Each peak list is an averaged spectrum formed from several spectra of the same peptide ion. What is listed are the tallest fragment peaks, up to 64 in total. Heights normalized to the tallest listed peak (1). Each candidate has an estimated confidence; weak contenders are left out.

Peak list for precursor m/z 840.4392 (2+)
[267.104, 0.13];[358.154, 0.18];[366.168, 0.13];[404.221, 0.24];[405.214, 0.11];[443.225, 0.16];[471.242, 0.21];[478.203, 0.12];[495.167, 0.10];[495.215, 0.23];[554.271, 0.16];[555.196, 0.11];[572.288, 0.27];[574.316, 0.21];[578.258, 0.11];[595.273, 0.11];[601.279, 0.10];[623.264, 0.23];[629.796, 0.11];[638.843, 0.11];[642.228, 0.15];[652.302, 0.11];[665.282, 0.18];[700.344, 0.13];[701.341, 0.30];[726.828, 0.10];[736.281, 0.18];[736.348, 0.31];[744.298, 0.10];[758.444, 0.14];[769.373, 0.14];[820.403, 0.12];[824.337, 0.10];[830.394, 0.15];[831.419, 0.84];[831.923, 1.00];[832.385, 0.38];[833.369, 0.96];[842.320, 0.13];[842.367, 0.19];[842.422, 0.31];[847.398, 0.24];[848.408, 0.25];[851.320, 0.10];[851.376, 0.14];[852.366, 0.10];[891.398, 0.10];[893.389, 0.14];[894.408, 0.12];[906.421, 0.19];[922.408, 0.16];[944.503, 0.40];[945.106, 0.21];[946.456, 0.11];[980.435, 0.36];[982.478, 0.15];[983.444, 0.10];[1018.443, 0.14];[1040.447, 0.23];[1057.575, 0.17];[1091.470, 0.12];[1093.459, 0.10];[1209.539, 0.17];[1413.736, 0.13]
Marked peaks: 404.221 y4, 574.316 y6 +AV, 758.444 y8 +AL, 944.503 y10 +DA, 1057.575 y11 +L, 1413.736 y14 +VEQ, 267.104 b2 +EH, 366.168 b3 +V, 495.215 b4 +E, 623.264 b5 +Q, 736.348 b6 +L, 851.376 b7 +D, 922.408 b8 +A, 833.369 b7-H2O, 629.796 b12-H2O 2+, 595.273 a5, 894.408 a8, 831.419 prec-H2O 2+, 831.923 prec-NH3 2+, 852.366 b7 isotope
Match: EHVEQLDAALAVATGR [confident]
Calculated mass: 1678.8638 Da
Backbone bonds with an ion: 9 of 15

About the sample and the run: Species of origin: Zea mays. Method used for fragmentation: CID.